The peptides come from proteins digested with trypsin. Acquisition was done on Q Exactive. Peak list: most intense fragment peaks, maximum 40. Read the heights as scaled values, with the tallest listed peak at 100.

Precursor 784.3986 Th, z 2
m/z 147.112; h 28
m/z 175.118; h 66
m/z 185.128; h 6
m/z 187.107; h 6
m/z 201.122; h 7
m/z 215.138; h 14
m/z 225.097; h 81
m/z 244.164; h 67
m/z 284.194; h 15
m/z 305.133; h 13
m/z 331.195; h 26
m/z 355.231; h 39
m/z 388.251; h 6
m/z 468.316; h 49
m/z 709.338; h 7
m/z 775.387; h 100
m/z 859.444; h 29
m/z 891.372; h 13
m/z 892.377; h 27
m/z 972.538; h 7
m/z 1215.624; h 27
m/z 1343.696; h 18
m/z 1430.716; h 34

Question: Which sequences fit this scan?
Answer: HSQGWISQLAESPK
Probability correct: 99%

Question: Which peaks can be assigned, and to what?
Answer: y1+ = 147.11, internal-LA = 185.13, internal-IS = 201.12, b2+ = 225.10, y2+ = 244.16, y3+ = 331.20, b6+ = 709.34, p-H2O++ = 775.39, y8+ = 859.44, y9+ = 972.54, y11+ = 1215.62, y12+ = 1343.70, y13+ = 1430.72

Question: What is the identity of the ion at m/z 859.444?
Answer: At m/z 859.444: y8+, corresponding to the last 8 residues (SQLAESPK), charge 1+.